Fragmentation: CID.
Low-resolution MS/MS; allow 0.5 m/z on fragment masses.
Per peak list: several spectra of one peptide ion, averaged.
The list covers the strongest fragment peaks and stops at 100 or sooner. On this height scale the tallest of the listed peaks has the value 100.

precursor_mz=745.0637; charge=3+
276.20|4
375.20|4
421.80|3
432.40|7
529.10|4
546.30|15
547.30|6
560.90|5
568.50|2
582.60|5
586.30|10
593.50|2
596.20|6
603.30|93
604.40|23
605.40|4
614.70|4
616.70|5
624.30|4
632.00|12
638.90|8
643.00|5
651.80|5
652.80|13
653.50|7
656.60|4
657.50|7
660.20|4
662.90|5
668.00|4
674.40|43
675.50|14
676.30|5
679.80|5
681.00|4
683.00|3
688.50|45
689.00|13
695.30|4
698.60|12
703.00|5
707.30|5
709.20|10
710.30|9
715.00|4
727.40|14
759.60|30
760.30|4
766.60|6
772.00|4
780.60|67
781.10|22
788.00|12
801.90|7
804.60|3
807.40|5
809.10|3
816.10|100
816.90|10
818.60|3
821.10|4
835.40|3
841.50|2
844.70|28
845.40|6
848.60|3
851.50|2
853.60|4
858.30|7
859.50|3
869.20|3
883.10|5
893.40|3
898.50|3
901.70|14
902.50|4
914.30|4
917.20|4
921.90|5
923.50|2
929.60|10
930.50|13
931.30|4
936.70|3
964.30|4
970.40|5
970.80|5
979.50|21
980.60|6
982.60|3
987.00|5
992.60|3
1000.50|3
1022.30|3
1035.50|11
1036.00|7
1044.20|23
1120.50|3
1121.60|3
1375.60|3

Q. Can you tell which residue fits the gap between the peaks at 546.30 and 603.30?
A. The residue mass of glycine (G) is 57.02, which matches the gap of 57.00.

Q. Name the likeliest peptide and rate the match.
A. YFNFHAIQVIAAIAAGNGVEK
Est. probability: 99%
Also possible: none found

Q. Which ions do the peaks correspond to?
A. 816.10 -> b15++; 603.30 -> y6; 780.60 -> b14++; 688.50 -> b12++; 674.40 -> y7; 844.70 -> b16++; 1044.20 -> b20++; 604.40 -> y6 iso1; 979.50 -> b19++; 546.30 -> y5; 675.50 -> y7 iso1; 727.40 -> y15++ or y8-H2O; 901.70 -> b17++; 652.80 -> b11++; 586.30 -> y6-NH3; 929.60 -> y10; 709.20 -> b5; 432.40 -> y4; 547.30 -> y5 iso1; 276.20 -> y2; 375.20 -> y3; 1000.50 -> y11; 893.40 -> b7; 1120.50 -> b9; 1375.60 -> b12

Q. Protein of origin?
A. Phosphoglucomutase (SPBC32F12.10, O74374), residues 61 to 81.

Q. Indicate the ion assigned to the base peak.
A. The annotation at m/z 816.10 is b15++, which stands for the first 15 residues (YFNFHAIQVIAAIAA), charge 2+.